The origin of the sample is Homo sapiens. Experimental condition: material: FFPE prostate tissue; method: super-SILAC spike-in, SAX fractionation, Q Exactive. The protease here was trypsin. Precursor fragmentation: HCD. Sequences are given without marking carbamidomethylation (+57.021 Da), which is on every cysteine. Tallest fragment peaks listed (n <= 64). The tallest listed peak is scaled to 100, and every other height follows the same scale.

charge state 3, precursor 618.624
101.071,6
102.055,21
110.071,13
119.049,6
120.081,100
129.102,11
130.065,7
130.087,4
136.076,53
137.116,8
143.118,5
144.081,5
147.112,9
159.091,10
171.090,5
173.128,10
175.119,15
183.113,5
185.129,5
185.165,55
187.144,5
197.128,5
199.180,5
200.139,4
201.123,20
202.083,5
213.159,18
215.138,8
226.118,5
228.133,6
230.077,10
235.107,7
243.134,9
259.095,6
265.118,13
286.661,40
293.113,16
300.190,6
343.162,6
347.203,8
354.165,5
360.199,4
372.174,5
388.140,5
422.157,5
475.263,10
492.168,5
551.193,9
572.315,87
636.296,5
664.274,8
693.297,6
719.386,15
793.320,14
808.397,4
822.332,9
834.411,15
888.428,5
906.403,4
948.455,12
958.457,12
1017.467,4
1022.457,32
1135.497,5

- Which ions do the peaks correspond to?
  101.071 → Q immonium
102.055 → E immonium
120.081 → F immonium
136.076 → Y immonium
175.119 → y1
200.139 → int IN-CO
202.083 → int ND-CO
215.138 → int EL-CO
226.118 → int PQ
228.133 → int IN
230.077 → int ND
243.134 → int EL
265.118 → a2
286.661 → y5(2+)
293.113 → b2
343.162 → int IND
347.203 → y3
354.165 → int EEL-H2O
360.199 → y6(2+)
372.174 → int EEL
422.157 → b3
475.263 → y4
551.193 → b4
572.315 → y5
664.274 → b5
719.386 → y6
793.320 → b6
834.411 → y7
906.403 → b7
948.455 → y8
1135.497 → b9

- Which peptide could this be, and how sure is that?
  YEEELEINDFPQTAR
Probability correct: 99%

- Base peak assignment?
  The identity of the m/z 120.081 peak is F immonium: the immonium ion of phenylalanine.

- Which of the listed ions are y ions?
  y1, y3, y4, y5, y6, y7 and y8.